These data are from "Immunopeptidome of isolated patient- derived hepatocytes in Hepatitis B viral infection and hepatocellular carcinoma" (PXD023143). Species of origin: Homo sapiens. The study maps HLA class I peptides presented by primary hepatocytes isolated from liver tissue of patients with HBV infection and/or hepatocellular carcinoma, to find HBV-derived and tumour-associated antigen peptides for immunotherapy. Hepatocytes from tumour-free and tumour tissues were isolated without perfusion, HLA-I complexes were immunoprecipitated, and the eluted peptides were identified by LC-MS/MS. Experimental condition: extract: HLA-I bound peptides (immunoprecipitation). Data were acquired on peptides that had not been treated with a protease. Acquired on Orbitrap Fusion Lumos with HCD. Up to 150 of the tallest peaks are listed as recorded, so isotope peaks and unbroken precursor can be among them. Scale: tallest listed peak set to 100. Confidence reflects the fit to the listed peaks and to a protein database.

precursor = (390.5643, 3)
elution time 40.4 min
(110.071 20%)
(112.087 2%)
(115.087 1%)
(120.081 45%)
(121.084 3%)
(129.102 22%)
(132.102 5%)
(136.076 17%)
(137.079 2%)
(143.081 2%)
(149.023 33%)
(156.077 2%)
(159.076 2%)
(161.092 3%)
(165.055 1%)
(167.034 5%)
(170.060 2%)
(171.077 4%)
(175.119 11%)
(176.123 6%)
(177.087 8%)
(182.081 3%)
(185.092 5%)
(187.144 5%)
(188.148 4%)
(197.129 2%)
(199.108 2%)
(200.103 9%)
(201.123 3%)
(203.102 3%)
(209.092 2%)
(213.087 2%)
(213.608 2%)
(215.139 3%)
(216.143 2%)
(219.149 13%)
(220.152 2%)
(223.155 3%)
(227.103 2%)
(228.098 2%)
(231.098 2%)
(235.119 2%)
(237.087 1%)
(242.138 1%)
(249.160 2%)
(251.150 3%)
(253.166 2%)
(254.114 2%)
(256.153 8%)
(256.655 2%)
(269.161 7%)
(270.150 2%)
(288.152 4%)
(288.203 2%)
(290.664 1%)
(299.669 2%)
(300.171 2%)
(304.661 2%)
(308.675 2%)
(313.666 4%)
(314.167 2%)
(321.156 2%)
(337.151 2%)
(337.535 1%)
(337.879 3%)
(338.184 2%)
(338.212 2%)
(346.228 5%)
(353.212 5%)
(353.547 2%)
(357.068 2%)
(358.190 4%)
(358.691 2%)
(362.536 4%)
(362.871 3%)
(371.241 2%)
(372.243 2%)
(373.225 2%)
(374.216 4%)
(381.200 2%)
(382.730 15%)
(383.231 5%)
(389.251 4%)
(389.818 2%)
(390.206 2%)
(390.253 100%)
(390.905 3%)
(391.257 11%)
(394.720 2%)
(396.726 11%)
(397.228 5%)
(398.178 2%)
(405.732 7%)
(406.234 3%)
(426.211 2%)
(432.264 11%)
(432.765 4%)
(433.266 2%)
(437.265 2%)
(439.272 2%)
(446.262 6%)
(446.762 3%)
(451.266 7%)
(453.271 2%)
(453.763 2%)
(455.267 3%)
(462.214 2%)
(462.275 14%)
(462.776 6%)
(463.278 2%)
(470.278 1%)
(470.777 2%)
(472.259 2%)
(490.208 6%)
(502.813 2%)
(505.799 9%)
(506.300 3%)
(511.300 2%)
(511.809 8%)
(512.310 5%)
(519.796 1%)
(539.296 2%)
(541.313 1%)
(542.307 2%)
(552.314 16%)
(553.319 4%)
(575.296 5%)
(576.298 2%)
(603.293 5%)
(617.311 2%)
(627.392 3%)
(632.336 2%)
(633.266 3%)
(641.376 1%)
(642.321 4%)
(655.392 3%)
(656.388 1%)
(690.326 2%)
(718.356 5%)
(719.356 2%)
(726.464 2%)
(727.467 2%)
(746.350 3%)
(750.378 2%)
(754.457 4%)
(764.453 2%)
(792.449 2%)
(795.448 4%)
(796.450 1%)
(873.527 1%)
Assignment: FVKERQLHL, probability 99%
Modifications: none | Molecular formula: C54H88N16O13 | Monoisotopic mass: 1168.6717 Da | Mass error: -0.5 ppm | From protein: Transformation/transcription domain-associated protein (TRRAP, Q9Y4A5) | Position in protein: 3167-3175 | Residues the ladder does not order: E4-L7
Labelled peaks:
* 110.07 = imm(H)
* 112.09 = imm(R-17)
* 120.08 = imm(F)
* 121.08 = imm(F) 13C
* 132.10 = y1
* 219.15 = a2
* 220.15 = a2 13C
* 251.15 = y2-18
* 269.16 = y2
* 451.27 = b7^2
* 453.27 = y7-18^2
* 453.76 = y7-17^2
* 462.28 = y7^2
* 462.78 = y7^2 13C
* 463.28 = y7^2 13C2
* 511.81 = y8^2
* 512.31 = y8^2 13C
* 519.80 = b8^2
* 542.31 = internal KERQ
* 795.45 = y6
* 796.45 = y6 13C